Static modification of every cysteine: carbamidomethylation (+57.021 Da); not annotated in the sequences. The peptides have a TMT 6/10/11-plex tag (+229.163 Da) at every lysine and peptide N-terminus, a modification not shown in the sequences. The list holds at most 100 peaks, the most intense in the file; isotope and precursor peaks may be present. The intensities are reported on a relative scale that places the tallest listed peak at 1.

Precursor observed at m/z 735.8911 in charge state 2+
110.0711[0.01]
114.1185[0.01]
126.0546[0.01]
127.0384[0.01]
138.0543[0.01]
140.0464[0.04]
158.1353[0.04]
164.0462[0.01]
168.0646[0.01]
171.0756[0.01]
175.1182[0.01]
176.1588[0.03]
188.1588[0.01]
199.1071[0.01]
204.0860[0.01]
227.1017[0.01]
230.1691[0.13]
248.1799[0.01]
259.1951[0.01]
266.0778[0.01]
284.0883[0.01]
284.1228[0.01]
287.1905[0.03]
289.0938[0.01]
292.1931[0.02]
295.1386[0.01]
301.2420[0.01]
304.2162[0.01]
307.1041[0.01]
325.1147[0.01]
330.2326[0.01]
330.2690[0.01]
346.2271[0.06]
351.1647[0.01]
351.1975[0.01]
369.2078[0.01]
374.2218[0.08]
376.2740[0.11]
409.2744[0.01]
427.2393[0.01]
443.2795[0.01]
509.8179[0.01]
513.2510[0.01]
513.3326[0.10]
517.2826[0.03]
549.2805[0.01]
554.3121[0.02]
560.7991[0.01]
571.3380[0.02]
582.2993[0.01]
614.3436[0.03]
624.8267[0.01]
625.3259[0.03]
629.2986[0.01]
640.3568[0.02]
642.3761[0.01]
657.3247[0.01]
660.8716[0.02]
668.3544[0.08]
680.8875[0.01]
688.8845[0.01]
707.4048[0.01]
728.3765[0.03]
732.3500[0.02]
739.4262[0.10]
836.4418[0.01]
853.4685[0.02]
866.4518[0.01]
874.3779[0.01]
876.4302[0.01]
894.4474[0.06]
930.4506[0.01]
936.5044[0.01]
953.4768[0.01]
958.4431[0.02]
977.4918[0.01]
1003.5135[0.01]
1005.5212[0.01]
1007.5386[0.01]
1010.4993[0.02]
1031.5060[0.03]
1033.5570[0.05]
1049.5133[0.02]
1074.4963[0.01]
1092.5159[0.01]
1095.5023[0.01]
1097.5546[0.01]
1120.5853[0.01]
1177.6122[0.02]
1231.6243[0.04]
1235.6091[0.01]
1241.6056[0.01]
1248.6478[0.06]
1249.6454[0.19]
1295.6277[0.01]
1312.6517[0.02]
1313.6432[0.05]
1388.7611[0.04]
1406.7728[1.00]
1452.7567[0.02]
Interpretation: GSPM[+15.9949]NPEHK
Probability correct: 99%
Modifications: oxidation on M4 | Elemental formula: C57[13C]8H105N15[15N]2O19S | Calculated mass: 1469.7702 Da | Matched intensity: 32% | Backbone bonds with an ion: 7 of 8 | Protein match: Endothelin-converting enzyme 1 (NEMVEDRAFT_v1g105766, A7S632) | Position in protein: 679-687 | Taxon: Nematostella vectensis | Observed mass: 1469.768 Da | Order taken from the database: P3-M4
Fragment annotation: 230.1691 intact tag, 376.2740 y(1), 739.4262 y(4), 513.3326 y(2), 374.2218 b(2), 668.3544 b(5)-64, 346.2271 a(2), 894.4474 b(7)-64, 1033.5570 y(7)-64, 1031.5060 b(8)-64, 287.1905 b(1), 517.2826 y(7)-64^2, 853.4685 y(5), 732.3500 b(5), 554.3121 b(4)-64, 958.4431 b(7), 110.0711 imm. H, 549.2805 y(7)^2, 1120.5853 y(8)-64, 642.3761 y(3), 936.5044 y(6)-64, 1097.5546 y(7), 443.2795 a(3), 259.1951 a(1), 427.2393 y(5)^2, 1095.5023 b(8), 930.4506 a(7), 836.4418 y(5)-17

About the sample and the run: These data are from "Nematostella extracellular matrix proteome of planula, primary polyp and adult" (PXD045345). Species: Nematostella vectensis. Recorded for this sample: material: decellularized mesoglea (extracellular matrix). Proteolysis: trypsin. The data come from Q Exactive.